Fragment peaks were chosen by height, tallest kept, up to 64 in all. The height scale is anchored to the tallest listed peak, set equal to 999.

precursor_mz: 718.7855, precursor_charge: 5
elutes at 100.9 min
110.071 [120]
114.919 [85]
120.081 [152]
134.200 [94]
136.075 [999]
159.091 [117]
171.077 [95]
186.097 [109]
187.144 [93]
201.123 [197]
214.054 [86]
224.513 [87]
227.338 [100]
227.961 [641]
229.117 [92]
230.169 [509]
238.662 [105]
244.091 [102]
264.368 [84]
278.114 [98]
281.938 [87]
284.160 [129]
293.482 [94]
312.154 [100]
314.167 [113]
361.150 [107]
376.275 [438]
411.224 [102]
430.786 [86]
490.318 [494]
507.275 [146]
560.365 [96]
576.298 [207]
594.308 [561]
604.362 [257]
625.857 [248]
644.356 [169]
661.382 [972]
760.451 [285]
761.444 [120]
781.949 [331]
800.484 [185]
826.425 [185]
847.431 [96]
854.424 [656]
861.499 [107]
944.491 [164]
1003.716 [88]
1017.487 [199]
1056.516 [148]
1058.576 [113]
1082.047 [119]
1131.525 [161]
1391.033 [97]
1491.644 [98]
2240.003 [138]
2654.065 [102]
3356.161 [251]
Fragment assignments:
imm Y 136.08
int. TV 201.12
int. ID 229.12
cleaved tag 230.17
int. DQ 244.09
int. YN 278.11
y1 376.28
y2 490.32
b2 507.28
b3-H2O 576.30
b3 594.31
y3 604.36
y4-NH3 644.36
y4 661.38
y5 760.45
a5 826.43
b5 854.42
y6 861.50
b6 1017.49
b7 1131.53
Proposed sequence: (+229.16)-NYSPYYNTIDDLK(+229.16)DQIVDLTVGNNK(+229.16)
How sure: fairly high, 90%
Not ruled out: none
Molecular formula: C152[13C]12H256N35[15N]3O51
Mass error: -0.3 ppm
Matched intensity: 57%
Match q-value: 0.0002
Organism: Homo sapiens
Neutral mass: 3588.891 Da

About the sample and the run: This sample is of Drosophila melanogaster origin. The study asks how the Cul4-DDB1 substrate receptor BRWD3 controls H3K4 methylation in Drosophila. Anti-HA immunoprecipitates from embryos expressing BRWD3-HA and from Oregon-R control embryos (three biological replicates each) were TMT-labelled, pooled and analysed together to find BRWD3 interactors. The sample: material: embryos; time: 18-24 h after egg laying; extract: anti-HA immunoprecipitation; mixed conditions: BRWD3-HA IP and Oregon-R control IP, 3 replicates each. enzyme=trypsin. Instrument: Orbitrap Fusion; fragmentation: HCD.